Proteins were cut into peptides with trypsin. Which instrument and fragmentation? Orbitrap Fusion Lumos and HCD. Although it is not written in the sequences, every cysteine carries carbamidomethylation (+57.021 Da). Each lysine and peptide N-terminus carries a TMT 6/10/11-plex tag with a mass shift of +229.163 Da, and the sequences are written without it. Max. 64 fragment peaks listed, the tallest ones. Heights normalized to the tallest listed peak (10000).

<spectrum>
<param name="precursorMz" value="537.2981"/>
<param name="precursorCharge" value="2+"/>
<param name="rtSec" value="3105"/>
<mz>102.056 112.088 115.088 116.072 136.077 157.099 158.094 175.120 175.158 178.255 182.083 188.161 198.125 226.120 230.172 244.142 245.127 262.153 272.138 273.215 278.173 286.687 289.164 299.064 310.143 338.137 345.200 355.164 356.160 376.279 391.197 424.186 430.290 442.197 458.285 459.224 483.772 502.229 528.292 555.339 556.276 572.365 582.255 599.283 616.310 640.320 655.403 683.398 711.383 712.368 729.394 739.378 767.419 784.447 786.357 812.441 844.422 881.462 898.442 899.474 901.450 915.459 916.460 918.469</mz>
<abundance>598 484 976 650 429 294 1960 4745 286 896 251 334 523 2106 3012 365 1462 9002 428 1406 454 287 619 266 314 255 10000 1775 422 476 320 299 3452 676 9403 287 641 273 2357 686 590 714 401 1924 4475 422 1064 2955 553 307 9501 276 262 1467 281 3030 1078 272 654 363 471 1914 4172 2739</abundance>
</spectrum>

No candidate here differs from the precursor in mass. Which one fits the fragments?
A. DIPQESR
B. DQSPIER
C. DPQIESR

DIPQESR (A). Matched b and y ion counts: 11 for A, 4 for B and 8 for C.

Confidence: secure, 99%
Fragment annotation: 102.056 is imm. E, 112.088 is imm. R-17, 158.094 is y1-17, 175.120 is y1, 198.125 is internal-PQ-28, 226.120 is internal-PQ, 230.172 is cleaved tag, 244.142 is y2-18, 245.127 is y2-17, 262.153 is y2, 345.200 is b1, 355.164 is internal-PQE, 391.197 is y3, 430.290 is a2, 442.197 is internal-PQES, 458.285 is b2, 502.229 is y4-17, 528.292 is prec-18^2, 555.339 is b3, 599.283 is y5-17, 616.310 is y5, 655.403 is a4, 683.398 is b4, 711.383 is y6-18, 712.368 is y6-17, 729.394 is y6, 784.447 is a5, 812.441 is b5, 881.462 is b6-18, 899.474 is b6